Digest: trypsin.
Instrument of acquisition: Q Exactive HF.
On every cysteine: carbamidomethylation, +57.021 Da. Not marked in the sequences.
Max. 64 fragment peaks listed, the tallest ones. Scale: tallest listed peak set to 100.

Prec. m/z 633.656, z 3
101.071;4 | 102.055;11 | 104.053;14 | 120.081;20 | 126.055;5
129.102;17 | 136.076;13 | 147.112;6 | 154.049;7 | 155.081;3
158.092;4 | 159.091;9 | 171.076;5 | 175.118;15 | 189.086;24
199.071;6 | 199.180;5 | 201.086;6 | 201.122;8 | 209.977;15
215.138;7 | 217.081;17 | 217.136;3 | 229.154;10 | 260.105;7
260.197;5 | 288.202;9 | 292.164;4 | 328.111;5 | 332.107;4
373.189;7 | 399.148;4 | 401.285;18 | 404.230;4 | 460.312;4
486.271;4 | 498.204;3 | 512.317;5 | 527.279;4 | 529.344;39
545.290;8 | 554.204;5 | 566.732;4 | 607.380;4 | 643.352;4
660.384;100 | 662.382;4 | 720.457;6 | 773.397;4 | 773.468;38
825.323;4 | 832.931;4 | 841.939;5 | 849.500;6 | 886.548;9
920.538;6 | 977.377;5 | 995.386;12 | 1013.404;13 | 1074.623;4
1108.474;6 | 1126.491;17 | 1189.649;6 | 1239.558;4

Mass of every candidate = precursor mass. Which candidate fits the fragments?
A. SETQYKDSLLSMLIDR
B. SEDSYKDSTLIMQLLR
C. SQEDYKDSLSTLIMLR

Option B. Matching the b and y ions to the spectrum gives 3 for A, 16 for B and 2 for C.

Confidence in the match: 99%
Peaks accounted for:
| m/z | ion |
|---|---|
| 101.071 | immonium Q |
| 102.055 | immonium E |
| 104.053 | immonium M |
| 136.076 | immonium Y |
| 158.092 | y1-NH3 |
| 175.118 | y1 |
| 189.086 | a2 |
| 199.071 | b2-H2O |
| 215.138 | internal-TL |
| 217.081 | b2 |
| 260.105 | internal-MQ |
| 288.202 | y2 |
| 292.164 | internal-YK |
| 332.107 | b3 |
| 373.189 | internal-IMQ |
| 401.285 | y3 |
| 486.271 | internal-LIMQ |
| 498.204 | b9-H2O^2 |
| 512.317 | y4-NH3 |
| 529.344 | y4 |
| 643.352 | y5-NH3 |
| 660.384 | y5 |
| 773.468 | y6 |
| 825.323 | b7 |
| 832.931 | y14-H2O^2 |
| 841.939 | y14^2 |
| 886.548 | y7 |
| 995.386 | b9-H2O |
| 1013.404 | b9 |
| 1074.623 | y9 |
| 1108.474 | b10-H2O |
| 1126.491 | b10 |
| 1189.649 | y10 |
| 1239.558 | b11 |